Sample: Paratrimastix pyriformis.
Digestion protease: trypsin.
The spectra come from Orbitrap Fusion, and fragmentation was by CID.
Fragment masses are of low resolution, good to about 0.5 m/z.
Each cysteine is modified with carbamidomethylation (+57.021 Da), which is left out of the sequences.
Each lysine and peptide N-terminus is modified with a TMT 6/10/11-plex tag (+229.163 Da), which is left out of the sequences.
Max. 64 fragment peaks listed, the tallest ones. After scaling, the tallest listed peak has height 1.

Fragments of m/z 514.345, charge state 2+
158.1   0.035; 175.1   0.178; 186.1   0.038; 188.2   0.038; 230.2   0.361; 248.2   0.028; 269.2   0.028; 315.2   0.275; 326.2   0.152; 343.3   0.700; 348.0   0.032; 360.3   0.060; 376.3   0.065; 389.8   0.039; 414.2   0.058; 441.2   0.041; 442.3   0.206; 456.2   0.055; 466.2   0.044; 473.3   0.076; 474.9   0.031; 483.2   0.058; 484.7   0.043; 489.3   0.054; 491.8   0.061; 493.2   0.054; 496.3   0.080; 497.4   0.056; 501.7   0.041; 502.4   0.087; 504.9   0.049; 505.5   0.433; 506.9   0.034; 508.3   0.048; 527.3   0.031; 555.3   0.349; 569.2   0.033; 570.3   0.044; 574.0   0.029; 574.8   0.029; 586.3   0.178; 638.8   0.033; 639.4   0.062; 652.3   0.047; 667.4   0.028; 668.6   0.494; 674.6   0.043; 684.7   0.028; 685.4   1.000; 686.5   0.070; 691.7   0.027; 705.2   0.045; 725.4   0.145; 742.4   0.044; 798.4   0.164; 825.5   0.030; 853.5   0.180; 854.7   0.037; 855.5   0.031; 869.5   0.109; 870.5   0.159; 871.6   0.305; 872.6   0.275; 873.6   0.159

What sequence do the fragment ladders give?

The neutral mass is 1026.675 Da for the 2+ precursor at m/z 514.345.

y ladder from the C-terminus, baseline water + proton = 19.018:
y1 175.1: +156.1 = R
y3 360.3: +185.2 = perhaps A + N, or G + Q (order unknown)
y4 473.3: +113.0 = L/I
y5 586.3: +113.0 = L/I
y6 685.4: +99.1 = V
MH+ minus the last y ion: 342.3 = L/I with the terminal +229.16

b-ion series, N-terminus onward, starting at 1.007 (a proton):
b1 343.3: +342.3 = L/I with the terminal +229.16
b2 442.3: +99.0 = V
b3 555.3: +113.0 = L/I
b4 668.6: +113.3 = L/I
b5 725.4: +56.8 = G
b6 853.5: +128.1 = Q
From the last b ion up to MH+ less water: 156.2 = R

It matches LVLLGQR, which is 1026.675 Da by calculation. The masses do not tell L from I, so that choice is not read from the ladders.

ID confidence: high, 98%
What each peak is:
y1-NH3 158.1
y1 175.1
a1 315.2
b1 343.3
y3 360.3
a2 414.2
b2 442.3
y4-NH3 456.2
y4 473.3
prec-H2O^2+ 505.5
a3 527.3
b3 555.3
y5 586.3
y6-H2O 667.4
b4 668.6
y6 685.4
y6 isotope 686.5
b5 725.4
b6 853.5
b6 isotope 854.7